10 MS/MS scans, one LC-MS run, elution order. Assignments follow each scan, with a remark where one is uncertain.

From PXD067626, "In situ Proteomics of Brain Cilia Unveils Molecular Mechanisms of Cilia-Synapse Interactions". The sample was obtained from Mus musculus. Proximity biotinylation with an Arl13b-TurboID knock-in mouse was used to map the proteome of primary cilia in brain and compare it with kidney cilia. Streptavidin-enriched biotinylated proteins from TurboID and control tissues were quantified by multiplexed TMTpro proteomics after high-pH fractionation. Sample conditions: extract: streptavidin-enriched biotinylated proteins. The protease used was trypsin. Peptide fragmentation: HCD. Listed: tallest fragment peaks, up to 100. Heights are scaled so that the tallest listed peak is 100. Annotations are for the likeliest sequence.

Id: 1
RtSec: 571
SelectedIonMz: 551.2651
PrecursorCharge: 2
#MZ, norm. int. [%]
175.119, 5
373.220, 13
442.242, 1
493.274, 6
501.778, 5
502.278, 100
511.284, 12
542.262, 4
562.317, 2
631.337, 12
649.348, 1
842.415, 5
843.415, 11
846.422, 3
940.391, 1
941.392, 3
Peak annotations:
y1 +R: 175.119
y3 +PT: 373.220
b3 +[TMTpro]-GAE: 562.317
y4-H3PO4: 442.242
b4-H3PO4: 631.337
precursor-H3PO4²⁺: 502.278
precursor-H2O²⁺: 542.262
Hits: {"[TMTpro]-GAES[Phospho]PTR": "95%"}
Mods: a TMTpro tag on the N-terminus and phosphorylation on S4
Monoisotopic mass: 1100.5188 Da
Intensity explained: 75%
Cleavages seen: 3 of 6
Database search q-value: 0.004
Protein match: Sorting nexin-14 (Snx14, Q8BHY8)
Position in protein: 498-504
Taxon: Mus musculus
Neutral mass: 1100.516 Da
Order not fixed by the main ion series: G1-E3, P5-T6

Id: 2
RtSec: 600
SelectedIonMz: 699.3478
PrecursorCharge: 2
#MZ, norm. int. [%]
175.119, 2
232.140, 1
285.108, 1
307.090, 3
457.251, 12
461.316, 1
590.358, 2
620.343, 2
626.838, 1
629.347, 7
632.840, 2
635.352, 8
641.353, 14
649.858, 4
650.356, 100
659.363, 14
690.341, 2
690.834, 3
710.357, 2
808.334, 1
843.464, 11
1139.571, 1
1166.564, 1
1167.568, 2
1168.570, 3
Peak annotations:
y1 +R: 175.119
y2 +G: 232.140
y4 +PQ: 457.251
y7 +PSS[Phospho]: 808.334
b1 +[TMTpro]-R: 461.316
b2 +E: 590.358
y7-H3PO4: 710.357
b5-H3PO4: 843.464
precursor-H3PO4²⁺: 650.356
precursor-H2O²⁺: 690.341
precursor-NH3²⁺: 690.834
Hits: {"[TMTpro]-REPSS[Phospho]PQGR": "95%", "[TMTpro]-REPS[Phospho]SPQGR": "5%"}
Mods: a TMTpro tag on the N-terminus and phosphorylation on S5
Monoisotopic mass: 1396.6785 Da
Intensity explained: 68%
Cleavages seen: 5 of 8
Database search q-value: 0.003
Protein match: MAP kinase-activating death domain protein (Madd, Q80U28)
Position in protein: 925-933
Taxon: Mus musculus
Neutral mass: 1396.681 Da
Order not fixed by the main ion series: P3-S5, P6-Q7

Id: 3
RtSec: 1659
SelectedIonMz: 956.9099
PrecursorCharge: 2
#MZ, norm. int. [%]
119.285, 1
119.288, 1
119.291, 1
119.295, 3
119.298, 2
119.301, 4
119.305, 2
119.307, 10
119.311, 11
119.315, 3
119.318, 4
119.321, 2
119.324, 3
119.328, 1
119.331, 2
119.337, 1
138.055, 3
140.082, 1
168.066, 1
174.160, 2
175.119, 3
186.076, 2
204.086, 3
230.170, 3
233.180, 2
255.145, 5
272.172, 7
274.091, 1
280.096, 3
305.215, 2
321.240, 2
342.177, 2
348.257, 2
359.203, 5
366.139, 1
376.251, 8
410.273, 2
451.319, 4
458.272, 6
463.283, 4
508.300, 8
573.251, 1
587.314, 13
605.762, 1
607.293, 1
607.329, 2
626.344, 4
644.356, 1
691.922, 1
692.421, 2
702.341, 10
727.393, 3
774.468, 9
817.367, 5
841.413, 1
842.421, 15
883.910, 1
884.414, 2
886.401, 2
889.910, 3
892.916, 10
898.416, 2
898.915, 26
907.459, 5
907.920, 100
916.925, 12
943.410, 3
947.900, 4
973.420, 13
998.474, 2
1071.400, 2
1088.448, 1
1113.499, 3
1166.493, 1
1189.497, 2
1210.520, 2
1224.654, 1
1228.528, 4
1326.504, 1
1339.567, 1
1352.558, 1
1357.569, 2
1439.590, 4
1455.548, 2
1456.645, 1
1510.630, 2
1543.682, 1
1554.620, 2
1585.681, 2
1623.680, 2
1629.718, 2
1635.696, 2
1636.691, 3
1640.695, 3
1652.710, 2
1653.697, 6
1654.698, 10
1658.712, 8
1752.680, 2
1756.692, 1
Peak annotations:
y1 +R: 175.119
y2 +P: 272.172
y3 +S: 359.203
y4 +V: 458.272
y5 +E: 587.314
y6 +D: 702.341
y7 +D: 817.367
y9 +SS[Phospho]: 1071.400
b1 +[TMTpro]-A: 376.251
b2 +S: 463.283
b3 +Y: 626.344
b4 +T: 727.393
b5 +D: 842.421
b9: 1326.504
b10 +E: 1455.548
b11 +V: 1554.620
y2-NH3: 255.145
y3-NH3: 342.177
y9-H3PO4: 973.420
y10-H3PO4: 1088.448
y11-H3PO4: 1189.497
y12-H3PO4: 1352.558
y13-H3PO4: 1439.590
b7-H3PO4: 998.474
b8-H3PO4: 1113.499
b9-H3PO4: 1228.528
b10-H3PO4: 1357.569
b11-H3PO4: 1456.645
b12-H3PO4: 1543.682
a1: 348.257
precursor-H3PO4²⁺: 907.920
precursor-H2O²⁺: 947.900
intact tag: 305.215
Hits: {"[TMTpro]-ASYTDSS[Phospho]DDEVSPR": "80%", "[TMTpro]-ASYTDS[Phospho]SDDEVSPR": "15%"}
Protein match: S-adenosylhomocysteine hydrolase-like protein 1 (Ahcyl1, Q80SW1)
Position in protein: 79-92
Taxon: Mus musculus
Neutral mass: 1911.805 Da

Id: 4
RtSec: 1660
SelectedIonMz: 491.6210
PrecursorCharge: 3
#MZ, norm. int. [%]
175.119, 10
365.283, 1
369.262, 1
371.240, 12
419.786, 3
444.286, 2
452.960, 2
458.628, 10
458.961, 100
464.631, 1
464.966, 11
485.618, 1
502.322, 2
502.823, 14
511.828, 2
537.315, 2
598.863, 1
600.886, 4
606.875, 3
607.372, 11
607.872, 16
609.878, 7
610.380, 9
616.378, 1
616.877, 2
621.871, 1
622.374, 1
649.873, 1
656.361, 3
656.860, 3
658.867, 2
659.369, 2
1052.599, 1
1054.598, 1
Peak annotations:
y1 +R: 175.119
y3 +PV: 371.240
b1²⁺ +[TMTpro]-K[TMTpro]: 369.262
b2²⁺ +T: 419.786
b6²⁺: 649.873
y5-H3PO4: 537.315
b4-H3PO4²⁺: 502.823
b6-H3PO4²⁺: 600.886
precursor-H3PO4³⁺: 458.961
precursor-H2O³⁺: 485.618
Hits: {"[TMTpro]-K[TMTpro]TPS[Phospho]PVR": "95%"}
Mods: a TMTpro tag on the N-terminus, a TMTpro tag on K1 and phosphorylation on S4
Monoisotopic mass: 1471.8409 Da
Intensity explained: 61%
Cleavages seen: 4 of 6
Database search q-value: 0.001
Protein match: Kinesin-like protein KIF1A (Kif1a, P33173)
Position in protein: 1550-1556
Taxon: Mus musculus
Neutral mass: 1471.841 Da
Order not fixed by the main ion series: P3-S4, P5-V6

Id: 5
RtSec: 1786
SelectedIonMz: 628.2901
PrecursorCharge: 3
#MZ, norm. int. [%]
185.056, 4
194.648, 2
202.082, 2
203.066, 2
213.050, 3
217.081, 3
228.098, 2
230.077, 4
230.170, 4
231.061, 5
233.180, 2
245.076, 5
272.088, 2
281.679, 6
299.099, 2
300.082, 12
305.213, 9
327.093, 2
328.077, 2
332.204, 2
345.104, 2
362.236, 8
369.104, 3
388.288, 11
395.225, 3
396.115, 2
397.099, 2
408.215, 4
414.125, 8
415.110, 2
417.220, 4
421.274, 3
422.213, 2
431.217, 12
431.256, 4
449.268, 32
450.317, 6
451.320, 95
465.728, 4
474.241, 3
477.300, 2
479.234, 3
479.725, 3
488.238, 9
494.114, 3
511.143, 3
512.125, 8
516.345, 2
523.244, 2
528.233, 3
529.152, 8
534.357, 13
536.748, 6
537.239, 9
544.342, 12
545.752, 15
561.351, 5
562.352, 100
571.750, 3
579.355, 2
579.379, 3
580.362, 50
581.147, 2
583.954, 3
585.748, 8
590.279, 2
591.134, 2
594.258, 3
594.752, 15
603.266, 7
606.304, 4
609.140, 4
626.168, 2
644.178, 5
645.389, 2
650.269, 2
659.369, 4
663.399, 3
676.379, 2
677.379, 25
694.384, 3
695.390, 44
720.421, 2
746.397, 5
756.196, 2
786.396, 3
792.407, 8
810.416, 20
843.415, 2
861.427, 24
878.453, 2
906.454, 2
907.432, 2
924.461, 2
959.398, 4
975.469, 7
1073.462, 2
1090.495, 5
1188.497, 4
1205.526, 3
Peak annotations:
y1 +K[TMTpro]: 451.320
y2 +E: 580.362
y3 +D: 695.390
y4 +D: 810.416
y5 +N: 924.461
b1 +[TMTpro]-G: 362.236
b2 +S: 449.268
b3 +L: 562.352
b4 +D: 677.379
b6 +S[Phospho]D: 959.398
y2-H2O²⁺: 281.679
y4-H2O: 792.407
y5-H2O: 906.454
y5-NH3: 907.432
b2-H2O: 431.256
b3-H2O: 544.342
b4-H2O: 659.369
b5-H3PO4: 746.397
b6-H3PO4: 861.427
b7-H3PO4: 975.469
b8-H3PO4: 1090.495
b9-H3PO4: 1205.526
a2: 421.274
a3: 534.357
internal DN-CO: 202.082
internal DD-CO: 203.066
internal DE-CO: 217.081
internal DN: 230.077
internal DD: 231.061
internal DE: 245.076
internal DND: 345.104
internal LDS[Phospho]: 396.115
internal LDS[Phospho]D: 511.143
intact tag: 305.213
Hits: {"[TMTpro]-GSLDS[Phospho]DNDDEK[TMTpro]": "95%"}
Mods: a TMTpro tag on the N-terminus, phosphorylation on S5 and a TMTpro tag on K11
Monoisotopic mass: 1881.8490 Da
Intensity explained: 65%
Cleavages seen: 9 of 10
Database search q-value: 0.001
Protein match: Anion exchange protein (Slc4a4, E9Q8N8)
Position in protein: 1025-1035
Taxon: Mus musculus
Neutral mass: 1881.848 Da
Order not fixed by the main ion series: S5-D6

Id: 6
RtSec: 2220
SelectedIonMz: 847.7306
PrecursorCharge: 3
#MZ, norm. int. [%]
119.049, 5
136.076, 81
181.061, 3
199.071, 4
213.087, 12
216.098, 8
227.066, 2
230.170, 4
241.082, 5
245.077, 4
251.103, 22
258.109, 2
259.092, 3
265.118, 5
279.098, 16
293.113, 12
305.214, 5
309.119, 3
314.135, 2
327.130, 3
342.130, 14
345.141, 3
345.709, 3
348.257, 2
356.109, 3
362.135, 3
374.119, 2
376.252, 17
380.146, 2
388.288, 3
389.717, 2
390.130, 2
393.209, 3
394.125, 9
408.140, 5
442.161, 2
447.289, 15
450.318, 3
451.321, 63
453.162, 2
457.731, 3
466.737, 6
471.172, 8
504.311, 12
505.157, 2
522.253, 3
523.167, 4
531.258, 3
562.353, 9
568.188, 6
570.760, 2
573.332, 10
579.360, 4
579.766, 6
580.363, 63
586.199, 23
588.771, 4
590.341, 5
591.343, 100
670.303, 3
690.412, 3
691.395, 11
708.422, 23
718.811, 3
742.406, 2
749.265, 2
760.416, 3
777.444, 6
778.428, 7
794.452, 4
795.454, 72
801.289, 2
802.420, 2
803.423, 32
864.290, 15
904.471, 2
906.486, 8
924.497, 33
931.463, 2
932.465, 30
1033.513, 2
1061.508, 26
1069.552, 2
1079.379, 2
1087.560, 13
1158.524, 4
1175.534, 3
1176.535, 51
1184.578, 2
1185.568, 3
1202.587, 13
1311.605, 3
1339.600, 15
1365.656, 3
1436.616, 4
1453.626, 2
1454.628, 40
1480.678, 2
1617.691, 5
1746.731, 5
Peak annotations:
y1 +K[TMTpro]: 451.321
y2 +E: 580.363
y3 +Q: 708.422
y4 +S: 795.454
y5 +E: 924.497
y6 +Y: 1087.560
y7 +D: 1202.587
y8 +Y: 1365.656
y9 +D: 1480.678
b1 +[TMTpro]-A: 376.252
b2 +A: 447.289
b3 +G: 504.311
b4 +S: 591.343
b6 +PD: 803.423
b7 +E: 932.465
b8 +E: 1061.508
b9 +D: 1176.535
b10 +Y: 1339.600
b11 +D: 1454.628
b12 +Y: 1617.691
b13 +E: 1746.731
y2-H2O: 562.353
y3-H2O: 690.412
y3-NH3: 691.395
y3-H2O²⁺: 345.709
y4-H2O: 777.444
y4-NH3: 778.428
y4-NH3²⁺: 389.717
y5-H2O: 906.486
y6-H2O: 1069.552
y7-H2O: 1184.578
y7-NH3: 1185.568
b4-H2O: 573.332
b9-H2O: 1158.524
b11-H2O: 1436.616
a1: 348.257
a7: 904.471
a8: 1033.513
a10: 1311.605
internal PD: 213.087
internal SQ: 216.098
internal DE-H2O: 227.066
internal EE-H2O: 241.082
internal DE: 245.077
internal DY-CO: 251.103
internal QE: 258.109
internal EE: 259.092
internal YE-CO: 265.118
internal DY: 279.098
internal YE: 293.113
internal ESQ-H2O: 327.130
internal PDE: 342.130
internal ESQ: 345.141
internal DEE-H2O: 356.109
internal YES-H2O: 362.135
internal DEE: 374.119
internal YES: 380.146
internal EDY-H2O: 390.130
internal DYD: 394.125
internal EDY: 408.140
internal YDY: 442.161
internal PDEE: 471.172
internal EDYD: 523.167
internal PDEED: 586.199
internal PDEEDY: 749.265
immonium Y: 136.076
intact tag: 305.214
Hits: {"[TMTpro]-AAGSPDEEDYDYESQEK[TMTpro]": "99%"}
Mods: a TMTpro tag on the N-terminus and a TMTpro tag on K17
Monoisotopic mass: 2540.1688 Da
Intensity explained: 89%
Cleavages seen: 15 of 16
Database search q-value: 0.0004
Protein match: Microtubule-associated protein 1B (Map1b, P14873)
Position in protein: 1874-1890
Taxon: Mus musculus
Neutral mass: 2540.170 Da
Order not fixed by the main ion series: P5-D6

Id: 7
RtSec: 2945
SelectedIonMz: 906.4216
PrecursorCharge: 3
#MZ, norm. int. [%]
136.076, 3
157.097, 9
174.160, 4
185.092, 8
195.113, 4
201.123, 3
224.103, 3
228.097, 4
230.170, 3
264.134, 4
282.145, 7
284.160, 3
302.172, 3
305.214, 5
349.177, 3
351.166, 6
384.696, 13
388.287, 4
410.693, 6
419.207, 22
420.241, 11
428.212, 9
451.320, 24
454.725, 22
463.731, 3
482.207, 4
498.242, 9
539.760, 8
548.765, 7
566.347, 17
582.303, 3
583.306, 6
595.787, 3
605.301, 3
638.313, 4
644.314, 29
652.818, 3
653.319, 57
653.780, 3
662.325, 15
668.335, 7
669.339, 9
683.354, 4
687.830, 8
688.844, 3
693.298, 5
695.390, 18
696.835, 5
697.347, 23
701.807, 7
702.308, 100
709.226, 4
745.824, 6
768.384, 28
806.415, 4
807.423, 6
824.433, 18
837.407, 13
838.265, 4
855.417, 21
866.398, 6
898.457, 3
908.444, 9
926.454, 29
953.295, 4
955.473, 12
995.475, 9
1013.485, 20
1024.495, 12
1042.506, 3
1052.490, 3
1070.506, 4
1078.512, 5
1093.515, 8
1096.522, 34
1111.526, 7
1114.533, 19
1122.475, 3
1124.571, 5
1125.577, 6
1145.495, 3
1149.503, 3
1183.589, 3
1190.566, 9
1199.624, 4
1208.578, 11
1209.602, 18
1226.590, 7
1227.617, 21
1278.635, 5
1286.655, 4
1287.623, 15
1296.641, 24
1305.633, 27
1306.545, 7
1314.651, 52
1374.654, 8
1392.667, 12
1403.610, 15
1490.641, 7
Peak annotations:
y1 +K[TMTpro]: 451.320
y2 +D: 566.347
y3 +E: 695.390
y4 +E: 824.433
y5 +M: 955.473
y6 +S[Phospho]: 1122.475
y8 +PS: 1306.545
y8²⁺: 653.780
y9 +P: 1403.610
y9²⁺: 702.308
y10 +S: 1490.641
y10²⁺: 745.824
y18²⁺: 1149.503
b1 +[TMTpro]-D: 420.241
b2 +Y: 583.306
b3 +N: 697.347
b4 +A: 768.384
b5 +S: 855.417
b6 +A: 926.454
b7 +S: 1013.485
b8 +T: 1114.533
b9 +I: 1227.617
b10 +S: 1314.651
y4-H2O: 806.415
y6-H3PO4: 1024.495
y7-H3PO4: 1111.526
y8-H3PO4: 1208.578
y9-H3PO4: 1305.633
y9-H3PO4²⁺: 653.319
y9-H2O²⁺: 693.298
y10-H3PO4: 1392.667
y10-H3PO4²⁺: 696.835
b5-H2O: 837.407
b6-H2O: 908.444
b7-H2O: 995.475
b8-H2O: 1096.522
b9-H2O: 1209.602
b10-H2O: 1296.641
a6: 898.457
a9: 1199.624
a10: 1286.655
internal SP-CO: 157.097
internal SP: 185.092
internal PP: 195.113
internal IS: 201.123
internal SPP-H2O: 264.134
internal SPP: 282.145
internal STI-H2O: 284.160
internal STI: 302.172
internal PPSS[Phospho]ME: 709.226
immonium Y: 136.076
intact tag: 305.214
Hits: {"[TMTpro]-DYNASASTISPPSS[Phospho]MEEDK[TMTpro]": "65%", "[TMTpro]-DYNASASTISPPS[Phospho]SMEEDK[TMTpro]": "30%"}
Protein match: Microtubule-associated protein 1B (Map1b, P14873)
Position in protein: 1195-1213
Taxon: Mus musculus
Neutral mass: 2716.243 Da

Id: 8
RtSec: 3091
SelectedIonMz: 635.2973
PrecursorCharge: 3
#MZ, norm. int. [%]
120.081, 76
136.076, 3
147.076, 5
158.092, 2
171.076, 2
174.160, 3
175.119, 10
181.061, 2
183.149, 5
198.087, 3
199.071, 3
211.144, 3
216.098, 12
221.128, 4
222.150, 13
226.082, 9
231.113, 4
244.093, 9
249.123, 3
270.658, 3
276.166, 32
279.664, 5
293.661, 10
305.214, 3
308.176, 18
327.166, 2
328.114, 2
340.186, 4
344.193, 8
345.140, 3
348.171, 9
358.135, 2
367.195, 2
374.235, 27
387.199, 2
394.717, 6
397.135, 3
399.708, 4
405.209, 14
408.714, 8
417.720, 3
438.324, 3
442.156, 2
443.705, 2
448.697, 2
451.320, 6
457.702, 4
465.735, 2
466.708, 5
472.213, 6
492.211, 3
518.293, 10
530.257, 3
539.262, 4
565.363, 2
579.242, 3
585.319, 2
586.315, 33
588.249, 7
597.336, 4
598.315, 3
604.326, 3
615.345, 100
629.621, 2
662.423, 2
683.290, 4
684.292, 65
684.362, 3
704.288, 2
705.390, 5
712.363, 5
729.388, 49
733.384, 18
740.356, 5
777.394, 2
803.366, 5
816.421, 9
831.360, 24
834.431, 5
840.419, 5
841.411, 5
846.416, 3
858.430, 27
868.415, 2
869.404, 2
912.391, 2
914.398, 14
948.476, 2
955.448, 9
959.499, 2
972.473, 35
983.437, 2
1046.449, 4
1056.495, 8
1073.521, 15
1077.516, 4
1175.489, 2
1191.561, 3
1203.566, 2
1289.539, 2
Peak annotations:
y1 +R: 175.119
y2 +T: 276.166
y3 +E: 405.209
y4 +L: 518.293
y5 +P: 615.345
y5²⁺: 308.176
y6 +N: 729.388
y7 +E: 858.430
y8 +N: 972.473
y9 +T: 1073.521
b1 +[TMTpro]-S[Phospho]: 472.213
b3 +PD: 684.292
b4 +F: 831.360
b6 +TN: 1046.449
b7 +E: 1175.489
b8 +N: 1289.539
y1-NH3: 158.092
y3-H2O: 387.199
y5-H2O: 597.336
y5-NH3: 598.315
y6-NH3: 712.363
y7-H2O: 840.419
y7-NH3: 841.411
y8-NH3: 955.448
y9-NH3: 1056.495
y10-NH3: 1203.566
b3-H3PO4: 586.315
b4-H3PO4: 733.384
b5-H3PO4: 834.431
b5-H2O: 914.398
b6-H3PO4: 948.476
b7-H3PO4: 1077.516
b8-H3PO4: 1191.561
a4: 803.366
precursor-NH3³⁺: 629.621
internal PL-CO: 183.149
internal TN-H2O: 198.087
internal PL: 211.144
internal TN: 216.098
internal FT-CO: 221.128
internal NE-H2O: 226.082
internal FT-H2O: 231.113
internal NE: 244.093
internal FT: 249.123
internal PLE: 340.186
internal TNE: 345.140
internal NEN: 358.135
internal FTNE: 492.211
internal PDFTNE: 704.288
immonium F: 120.081
intact tag: 305.214
Hits: {"[TMTpro]-S[Phospho]PDFTNENPLETR": "99%"}
Mods: a TMTpro tag on the N-terminus and phosphorylation on S1
Monoisotopic mass: 1902.8685 Da
Intensity explained: 76%
Cleavages seen: 11 of 12
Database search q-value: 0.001
Protein match: Sodium/potassium-transporting ATPase subunit alpha-1 (Atp1a1, Q8VDN2)
Position in protein: 228-240
Taxon: Mus musculus
Neutral mass: 1902.870 Da
Order not fixed by the main ion series: P2-D3

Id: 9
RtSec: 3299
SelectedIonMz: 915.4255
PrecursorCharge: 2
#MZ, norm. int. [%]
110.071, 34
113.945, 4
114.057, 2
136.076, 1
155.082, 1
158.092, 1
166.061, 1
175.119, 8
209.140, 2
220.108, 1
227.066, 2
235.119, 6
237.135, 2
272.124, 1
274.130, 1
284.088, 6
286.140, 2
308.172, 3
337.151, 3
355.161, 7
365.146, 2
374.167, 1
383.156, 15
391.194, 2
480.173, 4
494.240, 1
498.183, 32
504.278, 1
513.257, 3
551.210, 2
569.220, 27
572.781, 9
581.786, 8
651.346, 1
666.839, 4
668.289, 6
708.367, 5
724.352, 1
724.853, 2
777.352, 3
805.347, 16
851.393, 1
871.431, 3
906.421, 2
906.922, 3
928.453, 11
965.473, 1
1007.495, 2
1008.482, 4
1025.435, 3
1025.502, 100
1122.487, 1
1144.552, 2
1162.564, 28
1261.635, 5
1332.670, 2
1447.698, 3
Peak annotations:
y1 +R: 175.119
y3 +SE: 391.194
y5 +LF: 651.346
y6 +G: 708.367
b6: 1122.487
y1-NH3: 158.092
y3-NH3: 374.167
precursor-H2O²⁺: 906.421
precursor-NH3²⁺: 906.922
Hits: {"[TMTpro]-FIT[Phospho]DC[Carbamidomethyl]TGLFSER": "50%", "[TMTpro]-FITDC[Carbamidomethyl]T[Phospho]GLFSER": "10%", "none of these": "40%"}
Neutral mass: 1828.836 Da

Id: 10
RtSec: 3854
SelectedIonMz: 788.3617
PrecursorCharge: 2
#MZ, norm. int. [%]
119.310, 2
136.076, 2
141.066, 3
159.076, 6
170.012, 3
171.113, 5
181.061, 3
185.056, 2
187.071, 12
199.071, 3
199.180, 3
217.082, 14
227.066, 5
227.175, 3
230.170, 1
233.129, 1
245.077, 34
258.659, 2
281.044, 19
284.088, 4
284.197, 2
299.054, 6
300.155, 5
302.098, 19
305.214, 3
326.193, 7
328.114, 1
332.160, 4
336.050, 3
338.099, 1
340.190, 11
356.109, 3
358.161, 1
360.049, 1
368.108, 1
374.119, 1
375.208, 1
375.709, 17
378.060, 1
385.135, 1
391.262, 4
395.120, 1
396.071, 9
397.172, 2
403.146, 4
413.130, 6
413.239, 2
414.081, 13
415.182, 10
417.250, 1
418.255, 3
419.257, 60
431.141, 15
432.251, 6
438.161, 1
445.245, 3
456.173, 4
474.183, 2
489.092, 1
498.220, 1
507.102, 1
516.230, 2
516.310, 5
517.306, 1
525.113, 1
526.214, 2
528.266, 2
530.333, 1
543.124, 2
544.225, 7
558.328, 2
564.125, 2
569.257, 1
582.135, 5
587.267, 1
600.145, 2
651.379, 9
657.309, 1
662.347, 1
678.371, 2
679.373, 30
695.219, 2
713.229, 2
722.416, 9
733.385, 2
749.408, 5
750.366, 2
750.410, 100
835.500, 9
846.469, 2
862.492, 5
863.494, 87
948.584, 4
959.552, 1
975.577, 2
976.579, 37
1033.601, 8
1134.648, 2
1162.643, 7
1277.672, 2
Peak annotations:
y1 +C[Trioxidation]: 170.012
y2 +E: 299.054
y3 +D: 414.081
y4 +E: 543.124
y5 +G: 600.145
y6 +L: 713.229
b1 +[TMTpro]-N: 419.257
b2 +P: 516.310
b3 +Y: 679.373
b4 +A: 750.410
b5 +L: 863.494
b6 +L: 976.579
b7 +G: 1033.601
b8 +E: 1162.643
b9 +D: 1277.672
y2-H2O: 281.044
y3-H2O: 396.071
y4-H2O: 525.113
y5-H2O: 582.135
y6-H2O: 695.219
b3-NH3: 662.347
b4-NH3: 733.385
b5-NH3: 846.469
b6-NH3: 959.552
a1: 391.262
a3: 651.379
a4: 722.416
a5: 835.500
a6: 948.584
a8: 1134.648
internal GE-CO: 159.076
internal LG: 171.113
internal GE: 187.071
internal LL-CO: 199.180
internal ED-CO: 217.082
internal ED-H2O: 227.066
internal LL: 227.175
internal ED: 245.077
internal GED-H2O: 284.088
internal LLG: 284.197
internal LGE: 300.155
internal GED: 302.098
internal PYA: 332.160
internal EDE-H2O: 356.109
internal EDE: 374.119
internal LLGE: 413.239
internal LGED: 415.182
internal GEDE: 431.141
internal PYAL: 445.245
internal PYALL: 558.328
immonium Y: 136.076
intact tag: 305.214
Hits: {"[TMTpro]-NPYALLGEDEC[Trioxidation]": "85%", "none of these": "15%"}
Mods: a TMTpro tag on the N-terminus and trioxidation on C11
Monoisotopic mass: 1574.7095 Da
Intensity explained: 81%
Cleavages seen: 10 of 10
Protein match: Guanine nucleotide-binding protein-like 1 (Gnl1, P36916)
Position in protein: 597-607
Taxon: Mus musculus
Neutral mass: 1574.709 Da
Order not fixed by the main ion series: none